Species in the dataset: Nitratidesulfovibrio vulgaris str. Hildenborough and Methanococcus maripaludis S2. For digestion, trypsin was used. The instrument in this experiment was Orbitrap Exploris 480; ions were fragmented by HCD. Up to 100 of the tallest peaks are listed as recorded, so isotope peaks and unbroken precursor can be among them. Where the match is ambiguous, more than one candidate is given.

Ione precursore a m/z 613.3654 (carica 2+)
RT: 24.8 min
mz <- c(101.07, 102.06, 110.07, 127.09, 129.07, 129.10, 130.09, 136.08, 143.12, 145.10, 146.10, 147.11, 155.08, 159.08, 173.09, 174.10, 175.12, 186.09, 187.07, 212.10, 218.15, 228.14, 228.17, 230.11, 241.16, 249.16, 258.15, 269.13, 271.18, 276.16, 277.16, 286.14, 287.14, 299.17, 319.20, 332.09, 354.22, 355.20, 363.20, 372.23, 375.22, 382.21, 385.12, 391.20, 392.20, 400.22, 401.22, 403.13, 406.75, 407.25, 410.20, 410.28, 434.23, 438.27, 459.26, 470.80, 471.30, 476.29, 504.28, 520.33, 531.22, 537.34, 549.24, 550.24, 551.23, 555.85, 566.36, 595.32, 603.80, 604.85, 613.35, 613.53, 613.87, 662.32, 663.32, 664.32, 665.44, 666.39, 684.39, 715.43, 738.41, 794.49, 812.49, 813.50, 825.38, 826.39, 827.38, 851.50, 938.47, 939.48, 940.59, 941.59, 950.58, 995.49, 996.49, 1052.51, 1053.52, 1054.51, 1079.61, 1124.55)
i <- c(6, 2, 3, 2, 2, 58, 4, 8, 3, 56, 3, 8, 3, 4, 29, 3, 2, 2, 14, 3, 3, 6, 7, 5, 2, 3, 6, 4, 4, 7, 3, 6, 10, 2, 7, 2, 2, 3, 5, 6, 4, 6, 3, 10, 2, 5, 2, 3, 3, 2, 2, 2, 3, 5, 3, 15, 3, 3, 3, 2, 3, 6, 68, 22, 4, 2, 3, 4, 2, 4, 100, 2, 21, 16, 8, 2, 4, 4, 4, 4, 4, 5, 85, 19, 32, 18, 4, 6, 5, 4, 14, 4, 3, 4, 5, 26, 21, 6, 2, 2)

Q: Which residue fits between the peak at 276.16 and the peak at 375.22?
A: Difference 99.06, in line with valine (V) (residue mass 99.07).

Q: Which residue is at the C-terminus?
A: It is lysine (K).

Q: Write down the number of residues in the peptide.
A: The peptide is 12 residues long.

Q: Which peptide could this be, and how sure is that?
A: DAVKPGLGLVEK
Conf.: high, 99%

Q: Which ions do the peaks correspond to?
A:
812.49: y8
129.10: y1-H2O
813.50: y8 isotope
470.80: y9++
940.59: y9
187.07: b2
147.11: y1
276.16: y2
258.15: a3
537.34: int. PGLGLV
851.50: b9
228.14: int. GLG
286.14: b3
794.49: y8-H2O
438.27: int. PGLGL
941.59: y9 isotope
130.09: y1-NH3
715.43: y7
738.41: b8
159.08: a2
604.85: parent-NH3++
375.22: y3
406.75: y8++
471.30: y9++ isotope
950.58: b10
102.06: immonium E
555.85: y11++
1079.61: b11
520.33: y10++